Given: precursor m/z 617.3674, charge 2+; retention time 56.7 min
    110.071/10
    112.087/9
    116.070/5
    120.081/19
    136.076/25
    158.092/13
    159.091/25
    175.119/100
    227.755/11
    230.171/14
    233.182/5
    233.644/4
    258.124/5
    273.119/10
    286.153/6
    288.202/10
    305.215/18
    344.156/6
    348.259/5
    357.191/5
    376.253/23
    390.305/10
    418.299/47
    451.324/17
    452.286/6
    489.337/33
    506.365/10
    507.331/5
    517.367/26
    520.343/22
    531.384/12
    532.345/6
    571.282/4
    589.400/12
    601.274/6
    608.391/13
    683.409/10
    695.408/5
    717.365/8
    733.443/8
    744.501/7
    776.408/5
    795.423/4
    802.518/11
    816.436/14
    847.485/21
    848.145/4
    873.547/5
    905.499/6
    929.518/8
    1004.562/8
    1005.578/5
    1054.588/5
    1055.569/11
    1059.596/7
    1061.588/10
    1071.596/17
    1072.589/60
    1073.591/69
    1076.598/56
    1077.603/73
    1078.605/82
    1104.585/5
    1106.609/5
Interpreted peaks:
- y1+, 175.119
- y6+, 717.365
- y7+, 816.436
- b1+, 418.299
- b2+, 517.367
- b4+, 802.518
- b5+, 873.547
- b7+, 1059.596
- y1-NH3+, 158.092
- y2-NH3+, 273.119
- y3-NH3+, 344.156
- y5-NH3+, 601.274
- a1+, 390.305
- internal VWA, 357.191
- R-NH3 immonium, 112.087
- W immonium, 159.091
- tag ion, 305.215
Peptide call: (tmtpro)-LVVWAADR - good
PTMs: a TMTpro tag on the N-terminus | Elemental formula: C51[13C]7H93N13[15N]2O14 | Calculated mass: 1232.7202 Da | Precursor mass error: +0.0 ppm | Explained intensity: 29% | Bonds covered: 5 of 7 | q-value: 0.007 | Organism: Homo sapiens

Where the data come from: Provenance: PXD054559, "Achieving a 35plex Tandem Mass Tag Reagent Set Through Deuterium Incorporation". Species sampled: Homo sapiens. Experimental condition: material: cells. Enzymatic digestion was performed using trypsin. Precursors were fragmented using HCD.